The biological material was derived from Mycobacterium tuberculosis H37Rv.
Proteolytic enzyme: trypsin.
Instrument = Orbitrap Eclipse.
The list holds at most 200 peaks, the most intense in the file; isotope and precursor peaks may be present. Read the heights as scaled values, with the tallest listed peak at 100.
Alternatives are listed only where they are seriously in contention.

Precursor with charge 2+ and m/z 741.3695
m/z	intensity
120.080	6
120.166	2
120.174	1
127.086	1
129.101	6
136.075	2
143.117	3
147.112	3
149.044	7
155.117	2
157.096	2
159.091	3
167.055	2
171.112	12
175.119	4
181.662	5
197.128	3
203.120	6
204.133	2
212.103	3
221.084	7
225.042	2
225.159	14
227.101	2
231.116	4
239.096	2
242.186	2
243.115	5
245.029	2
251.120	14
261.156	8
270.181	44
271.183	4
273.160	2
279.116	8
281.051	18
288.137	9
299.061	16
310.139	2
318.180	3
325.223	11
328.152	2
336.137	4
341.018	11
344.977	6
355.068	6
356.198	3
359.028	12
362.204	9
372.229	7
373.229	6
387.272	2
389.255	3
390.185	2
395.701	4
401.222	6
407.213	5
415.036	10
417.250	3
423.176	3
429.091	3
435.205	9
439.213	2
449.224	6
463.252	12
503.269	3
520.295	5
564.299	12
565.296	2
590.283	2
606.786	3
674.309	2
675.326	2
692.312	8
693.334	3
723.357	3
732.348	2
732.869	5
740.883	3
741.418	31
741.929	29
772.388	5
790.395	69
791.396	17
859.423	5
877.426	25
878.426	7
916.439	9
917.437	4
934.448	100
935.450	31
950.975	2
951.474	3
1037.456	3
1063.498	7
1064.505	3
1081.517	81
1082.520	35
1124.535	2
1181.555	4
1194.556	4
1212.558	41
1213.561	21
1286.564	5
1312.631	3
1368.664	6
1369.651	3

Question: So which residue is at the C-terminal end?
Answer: K, that is, lysine.

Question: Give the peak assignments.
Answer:
ion	m/z
y1 +K	147.11
y2 +G	204.13
y3 +G	261.16
y4 +T	362.20
y5 +T	463.25
y6 +T	564.30
y8 +PE	790.40
y8++	395.70
y9 +S	877.43
y9++	439.21
y10 +G	934.45
y11 +F	1081.52
y12 +M	1212.56
y12++	606.79
b2 +IG	171.11
b3 +V	270.18
b4 +M	401.22
y1-H2O	129.10
y7-H2O	675.33
y8-H2O	772.39
y9-H2O	859.42
y10-H2O	916.44
y11-H2O	1063.50
y12-H2O	1194.56
a2	143.12
a3	242.19
a4	373.23
int GV	157.10
int VM-CO	203.12
int PE	227.10
int VM	231.12
int MF-CO	251.12
int MF	279.12
int GVM	288.14
int PET-H2O	310.14
int PET	328.15
int MFG	336.14
int GVMF	435.21
imm F	120.08
b3 isotope	271.18
y8 isotope	791.40
y9 isotope	878.43
y10-H2O isotope	917.44
y10 isotope	935.45
y11-H2O isotope	1064.51
y11 isotope	1082.52
y12 isotope	1213.56

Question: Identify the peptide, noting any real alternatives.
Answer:
#1 IGVMFGSPETTTGGK - 99%

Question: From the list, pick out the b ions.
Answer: b2, b3 and b4.

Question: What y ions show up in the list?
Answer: y1, y2, y3, y4, y5, y6, y8, y9, y10, y11 and y12.

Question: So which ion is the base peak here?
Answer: m/z 934.448 corresponds to y10, i.e. the last 10 residues (GSPETTTGGK), charge 1+.